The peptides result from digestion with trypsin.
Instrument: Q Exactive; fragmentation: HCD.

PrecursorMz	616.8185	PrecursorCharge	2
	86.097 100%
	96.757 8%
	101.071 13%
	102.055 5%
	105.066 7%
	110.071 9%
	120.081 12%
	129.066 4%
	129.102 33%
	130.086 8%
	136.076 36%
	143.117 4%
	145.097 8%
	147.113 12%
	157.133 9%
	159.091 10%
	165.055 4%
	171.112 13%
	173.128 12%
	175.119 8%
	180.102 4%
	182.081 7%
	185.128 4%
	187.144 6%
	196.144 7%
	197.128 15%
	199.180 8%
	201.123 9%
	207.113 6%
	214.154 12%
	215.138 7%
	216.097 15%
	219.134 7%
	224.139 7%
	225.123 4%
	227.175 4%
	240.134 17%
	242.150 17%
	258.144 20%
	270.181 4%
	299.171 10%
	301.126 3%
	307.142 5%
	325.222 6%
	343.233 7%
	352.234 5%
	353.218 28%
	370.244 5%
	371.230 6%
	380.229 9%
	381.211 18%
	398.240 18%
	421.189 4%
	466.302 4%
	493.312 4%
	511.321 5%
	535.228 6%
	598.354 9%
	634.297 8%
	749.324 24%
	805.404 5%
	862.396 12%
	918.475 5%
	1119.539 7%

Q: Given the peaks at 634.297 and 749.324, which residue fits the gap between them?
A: Gap: 115.027 | Match: aspartate (D) | Residue mass: 115.027

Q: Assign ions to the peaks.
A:
- y(1), 147.11
- y(2), 307.14
- y(3), 421.19
- y(4), 535.23
- y(5), 634.30
- y(6), 749.32
- y(10), 1119.54
- b(2), 171.11
- b(3), 258.14
- b(4), 371.23
- y(1)-H2O, 129.10
- y(1)-NH3, 130.09
- b(3)-H2O, 240.13
- b(4)-H2O, 353.22
- b(5)-H2O, 466.30
- a(2), 143.12
- a(4), 343.23
- Imm-L/I, 86.10

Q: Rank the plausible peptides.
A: IGSLIDVNNC[+57.0215]K
Probability: 99%

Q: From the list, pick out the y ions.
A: y1, y2, y3, y4, y5, y6 and y10.

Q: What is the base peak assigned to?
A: The ion Imm-L/I accounts for m/z 86.097: the immonium ion of leucine or isoleucine.

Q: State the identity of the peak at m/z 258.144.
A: m/z 258.144 is labelled b(3), which refers to the first 3 residues (IGS), charge 1+.

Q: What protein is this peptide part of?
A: Uncharacterized protein (TRIADDRAFT_33631, B3SCW4, Trichoplax adhaerens), residues 103 to 113.